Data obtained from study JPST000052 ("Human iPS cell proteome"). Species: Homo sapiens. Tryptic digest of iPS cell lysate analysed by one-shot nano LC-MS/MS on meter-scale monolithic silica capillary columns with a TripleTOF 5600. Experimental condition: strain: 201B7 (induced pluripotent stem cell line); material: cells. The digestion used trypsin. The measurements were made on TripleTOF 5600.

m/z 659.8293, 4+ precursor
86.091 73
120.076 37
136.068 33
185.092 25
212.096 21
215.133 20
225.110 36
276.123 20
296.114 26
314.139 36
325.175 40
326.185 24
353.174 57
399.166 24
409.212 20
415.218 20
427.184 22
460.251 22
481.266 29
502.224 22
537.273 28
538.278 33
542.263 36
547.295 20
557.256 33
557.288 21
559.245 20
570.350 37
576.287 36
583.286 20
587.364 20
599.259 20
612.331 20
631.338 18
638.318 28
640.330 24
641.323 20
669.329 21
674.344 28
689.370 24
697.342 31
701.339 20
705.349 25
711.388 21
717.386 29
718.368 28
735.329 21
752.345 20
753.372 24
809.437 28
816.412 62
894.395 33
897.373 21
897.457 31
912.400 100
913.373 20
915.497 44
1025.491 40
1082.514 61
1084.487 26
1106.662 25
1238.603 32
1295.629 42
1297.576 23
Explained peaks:
912.400 y7
816.412 b8
1082.514 y9
915.497 b9
1295.629 y12
1025.491 y8
894.395 y7-18
1238.603 y11
537.273 y4
638.318 y5
735.329 y6-17
409.212 y3
Proposed sequence: ELGAFGLQVPSELGGVGLC(cam)NTQYAR
Match confidence: 90%
Chemical formula: C115H182N32O37S
Monoisotopic mass: 2635.3064 Da
Precursor error: -6.9 ppm
Backbone bonds with an ion: 10 of 24
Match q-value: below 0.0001
Stretches of unproven order: E1-Q8, P10-L13, G15-V16, C19-N20, Y23-R25